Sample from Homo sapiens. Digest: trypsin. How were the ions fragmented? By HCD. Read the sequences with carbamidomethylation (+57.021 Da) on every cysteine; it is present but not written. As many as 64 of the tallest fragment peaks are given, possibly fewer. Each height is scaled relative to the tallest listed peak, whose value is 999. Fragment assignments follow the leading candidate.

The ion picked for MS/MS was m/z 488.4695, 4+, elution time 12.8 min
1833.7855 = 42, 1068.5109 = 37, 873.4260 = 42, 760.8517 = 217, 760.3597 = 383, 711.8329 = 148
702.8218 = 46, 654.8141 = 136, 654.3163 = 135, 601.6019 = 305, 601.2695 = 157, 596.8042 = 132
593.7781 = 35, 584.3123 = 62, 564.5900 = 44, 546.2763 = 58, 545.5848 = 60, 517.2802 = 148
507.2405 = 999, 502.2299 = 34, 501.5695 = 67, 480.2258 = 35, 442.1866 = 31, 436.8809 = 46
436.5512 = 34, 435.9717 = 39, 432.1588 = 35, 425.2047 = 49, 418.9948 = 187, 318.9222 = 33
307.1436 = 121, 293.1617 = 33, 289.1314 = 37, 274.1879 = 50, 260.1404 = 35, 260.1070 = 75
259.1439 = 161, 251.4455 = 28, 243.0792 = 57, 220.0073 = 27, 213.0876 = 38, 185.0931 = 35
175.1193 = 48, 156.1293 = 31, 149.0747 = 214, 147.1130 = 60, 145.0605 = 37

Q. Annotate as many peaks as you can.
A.
- y1+, 147.1130
- internal DP-CO, 185.0931
- internal DP, 213.0876
- b2-NH3+, 243.0792
- y4++, 259.1439
- b2+, 260.1070
- a3+, 289.1314
- y2+, 307.1436
- b4+, 432.1588
- y11+++, 436.5512
- y13+++, 507.2405
- y4+, 517.2802
- y14+++, 545.5848
- y9++, 546.2763
- y15+++, 564.5900
- y10++, 596.8042
- y11++, 654.3163
- y11++ iso1, 654.8141
- y12-H2O++, 702.8218
- y12++, 711.8329
- y13++, 760.3597

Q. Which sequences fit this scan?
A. MQGDPDDTSHRGHPLCK, very high

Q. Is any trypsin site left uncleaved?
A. 1 left uncut: after R11.